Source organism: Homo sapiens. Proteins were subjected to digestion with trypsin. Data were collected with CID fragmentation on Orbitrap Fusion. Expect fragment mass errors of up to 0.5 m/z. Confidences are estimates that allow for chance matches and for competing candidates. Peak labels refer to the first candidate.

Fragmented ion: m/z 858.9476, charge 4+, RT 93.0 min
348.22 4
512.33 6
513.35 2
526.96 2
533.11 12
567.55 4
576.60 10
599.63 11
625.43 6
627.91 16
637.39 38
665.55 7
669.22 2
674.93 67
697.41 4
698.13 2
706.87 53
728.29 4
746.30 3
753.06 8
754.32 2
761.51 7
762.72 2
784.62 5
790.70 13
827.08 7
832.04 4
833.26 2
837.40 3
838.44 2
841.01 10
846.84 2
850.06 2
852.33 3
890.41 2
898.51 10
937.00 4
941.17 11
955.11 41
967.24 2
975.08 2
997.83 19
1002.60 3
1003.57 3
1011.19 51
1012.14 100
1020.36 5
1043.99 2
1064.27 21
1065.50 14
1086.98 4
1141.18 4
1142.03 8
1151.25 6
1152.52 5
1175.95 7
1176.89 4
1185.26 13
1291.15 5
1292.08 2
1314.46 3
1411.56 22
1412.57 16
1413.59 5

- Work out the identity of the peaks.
  m/z 753.06: y6
m/z 852.33: y7 +V
m/z 967.24: y8 +D
m/z 1064.27: y9 +P
m/z 533.11: y9++
m/z 1151.25: y10 +S
m/z 576.60: y10++
m/z 1314.46: y11 +Y
m/z 1411.56: y12 +P
m/z 627.91: y16+++
m/z 841.01: b12++
m/z 898.51: b13++ +N
m/z 955.11: b14++ +L
m/z 637.39: b14+++
m/z 1011.19: b15++ +I
m/z 674.93: b15+++
m/z 706.87: b16+++ +P
m/z 1142.03: b17++ +Y
m/z 1185.26: b18++ +S
m/z 790.70: b18+++
m/z 1291.15: b20++ +PD
m/z 941.17: y24+++ or y16++
m/z 1412.57: y12 13C

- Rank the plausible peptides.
  1) (tmt)-RPEIPTEQSREENLIPYSPDVQIHAER [99%]

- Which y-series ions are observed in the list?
  y6, y7, y8, y9, y10, y11, y12 and y16.

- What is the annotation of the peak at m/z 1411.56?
  Ion y12 is the peak at m/z 1411.56: the last 12 residues (PYSPDVQIHAER), charge 1+.

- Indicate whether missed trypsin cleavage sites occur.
  1 left uncut: after R10.

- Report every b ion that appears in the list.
  b12, b13, b14, b15, b16, b17, b18 and b20.